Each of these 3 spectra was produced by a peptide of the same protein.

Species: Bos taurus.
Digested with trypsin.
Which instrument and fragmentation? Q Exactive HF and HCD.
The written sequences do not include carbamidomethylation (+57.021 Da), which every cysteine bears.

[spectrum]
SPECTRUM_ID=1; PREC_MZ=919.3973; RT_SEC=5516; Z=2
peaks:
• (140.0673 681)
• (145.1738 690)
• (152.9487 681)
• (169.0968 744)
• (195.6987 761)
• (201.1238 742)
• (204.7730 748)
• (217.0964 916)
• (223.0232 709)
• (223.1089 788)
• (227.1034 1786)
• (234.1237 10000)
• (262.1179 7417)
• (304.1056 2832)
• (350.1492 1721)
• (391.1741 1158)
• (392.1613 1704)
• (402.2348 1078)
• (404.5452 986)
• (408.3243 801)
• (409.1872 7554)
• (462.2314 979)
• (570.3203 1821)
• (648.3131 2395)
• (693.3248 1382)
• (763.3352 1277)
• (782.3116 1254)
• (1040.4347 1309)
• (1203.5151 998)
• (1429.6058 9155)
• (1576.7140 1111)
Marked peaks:
y(3) +WEK 462.2314
y(4) +W 648.3131
y(5) +D 763.3352
y(7) +NY 1040.4347
y(8) +Y 1203.5151
y(10) +PE 1429.6058
b(2) +NF 262.1179
b(3) +F 409.1872
b(3)-H2O 391.1741
b(3)-NH3 392.1613
a(2) 234.1237
int(PE) 227.1034
Proposed peptide: NFFPEYNYDWWEK, very strong, 99%

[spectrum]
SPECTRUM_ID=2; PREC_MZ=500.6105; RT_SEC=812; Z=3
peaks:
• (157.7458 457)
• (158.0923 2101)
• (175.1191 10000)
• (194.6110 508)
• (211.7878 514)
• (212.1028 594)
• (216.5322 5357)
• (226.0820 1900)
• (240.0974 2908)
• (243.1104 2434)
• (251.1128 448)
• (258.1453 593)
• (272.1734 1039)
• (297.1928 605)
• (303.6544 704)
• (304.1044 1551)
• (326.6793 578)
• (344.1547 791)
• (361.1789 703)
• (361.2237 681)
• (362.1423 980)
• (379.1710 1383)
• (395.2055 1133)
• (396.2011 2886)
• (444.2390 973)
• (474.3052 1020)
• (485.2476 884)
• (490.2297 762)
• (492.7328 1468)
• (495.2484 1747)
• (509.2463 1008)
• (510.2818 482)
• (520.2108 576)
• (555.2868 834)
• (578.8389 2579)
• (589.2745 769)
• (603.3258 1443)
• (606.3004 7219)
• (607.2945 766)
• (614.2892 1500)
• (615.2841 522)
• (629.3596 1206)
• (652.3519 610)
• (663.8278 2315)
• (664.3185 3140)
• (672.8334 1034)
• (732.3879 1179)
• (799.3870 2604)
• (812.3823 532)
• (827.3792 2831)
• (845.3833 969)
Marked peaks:
y(1) +R 175.1191
y(3) +VS 361.2237
y(4) +L 474.3052
y(6) +EE 732.3879
y(10) 2+ 578.8389
y(11) 2+ +T 629.3596
b(2) +NQ 243.1104
b(3) +T 344.1547
y(1)-NH3 158.0923
b(2)-NH3 226.0820
int(PAK) 297.1928
Proposed peptide: NQTPAKKEELVSR, very strong, 99%

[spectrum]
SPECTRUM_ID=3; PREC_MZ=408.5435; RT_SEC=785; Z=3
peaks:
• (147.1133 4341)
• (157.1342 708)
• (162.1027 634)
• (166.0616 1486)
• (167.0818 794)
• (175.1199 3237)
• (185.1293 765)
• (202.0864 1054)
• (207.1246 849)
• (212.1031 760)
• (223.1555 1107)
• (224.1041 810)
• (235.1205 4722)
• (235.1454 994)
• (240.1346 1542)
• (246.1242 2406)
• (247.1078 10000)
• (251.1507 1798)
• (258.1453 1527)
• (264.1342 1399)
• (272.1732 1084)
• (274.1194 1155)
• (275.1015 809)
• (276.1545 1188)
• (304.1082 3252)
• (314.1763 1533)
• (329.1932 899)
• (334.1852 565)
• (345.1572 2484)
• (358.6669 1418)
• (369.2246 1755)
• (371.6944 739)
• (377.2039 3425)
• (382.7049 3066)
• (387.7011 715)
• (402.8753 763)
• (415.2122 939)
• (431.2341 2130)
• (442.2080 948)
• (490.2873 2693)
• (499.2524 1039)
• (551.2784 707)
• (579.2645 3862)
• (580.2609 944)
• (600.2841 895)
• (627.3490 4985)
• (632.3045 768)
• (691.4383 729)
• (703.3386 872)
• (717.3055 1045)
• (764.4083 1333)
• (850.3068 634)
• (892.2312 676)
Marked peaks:
y(1) +K 147.1133
y(2) +E 276.1545
y(3) +T 377.2039
y(4) +I 490.2873
y(5) +H 627.3490
y(5) 2+ 314.1763
y(6) +H 764.4083
y(6) 2+ 382.7049
y(7) 2+ +P 431.2341
y(2)-H2O 258.1453
b(2)-H2O 274.1194
b(2)-NH3 275.1015
b(3)-H2O 345.1572
b(4)-H2O 442.2080
b(5)-H2O 579.2645
b(5)-NH3 580.2609
b(6)-NH3 717.3055
b(6)-H2O 2+ 358.6669
b(7)-H2O 2+ 415.2122
a(2) 264.1342
p-NH3 3+ 402.8753
int(PH-CO) 207.1246
int(HI-CO) 223.1555
int(PH) 235.1205
int(HI) 251.1507
Proposed peptide: QYAPHHITEK, very strong, 99%

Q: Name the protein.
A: Secretogranin-1 (CHGB, P23389).

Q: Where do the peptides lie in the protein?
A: NQTPAKKEELVSR (188-200), QYAPHHITEK (476-485), NFFPEYNYDWWEK (530-542).

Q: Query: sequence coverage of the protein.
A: 36 of 646 amino acid residues (6%).